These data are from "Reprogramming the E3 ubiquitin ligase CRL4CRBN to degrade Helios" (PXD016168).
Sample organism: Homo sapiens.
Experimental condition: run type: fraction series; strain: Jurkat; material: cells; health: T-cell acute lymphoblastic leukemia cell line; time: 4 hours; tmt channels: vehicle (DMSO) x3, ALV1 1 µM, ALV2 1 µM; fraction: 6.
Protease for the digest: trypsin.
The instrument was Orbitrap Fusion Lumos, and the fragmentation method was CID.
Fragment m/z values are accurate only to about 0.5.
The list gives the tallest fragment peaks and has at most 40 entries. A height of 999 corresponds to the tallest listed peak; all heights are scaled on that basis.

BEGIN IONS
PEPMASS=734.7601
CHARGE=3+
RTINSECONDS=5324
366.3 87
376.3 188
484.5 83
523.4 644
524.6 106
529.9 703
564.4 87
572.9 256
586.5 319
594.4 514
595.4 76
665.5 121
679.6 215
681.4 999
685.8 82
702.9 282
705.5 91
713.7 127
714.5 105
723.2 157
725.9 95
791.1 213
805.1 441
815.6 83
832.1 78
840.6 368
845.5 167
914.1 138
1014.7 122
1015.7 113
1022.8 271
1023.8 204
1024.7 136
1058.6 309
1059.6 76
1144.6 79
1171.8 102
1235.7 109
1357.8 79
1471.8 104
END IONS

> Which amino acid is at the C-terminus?
Lysine, written K.

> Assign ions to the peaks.
  376.3 y1
  523.4 y2
  594.4 y3
  366.3 y4++
  845.5 y5
  1144.6 y7
  572.9 y7++
  815.6 b3
  1058.6 b5
  529.9 b5++
  1171.8 b6
  586.5 b6++
  1357.8 b7
  679.6 b7++
  1471.8 b8
  805.1 b9++
  840.6 b10++
  914.1 b11++
  524.6 y2 isotope
  595.4 y3 isotope
  1059.6 b5 isotope

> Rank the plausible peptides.
(tmt)-K(tmt)VEQDLWNHAFK(tmt) - 0.99

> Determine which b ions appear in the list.
b3, b5, b6, b7, b8, b9, b10 and b11.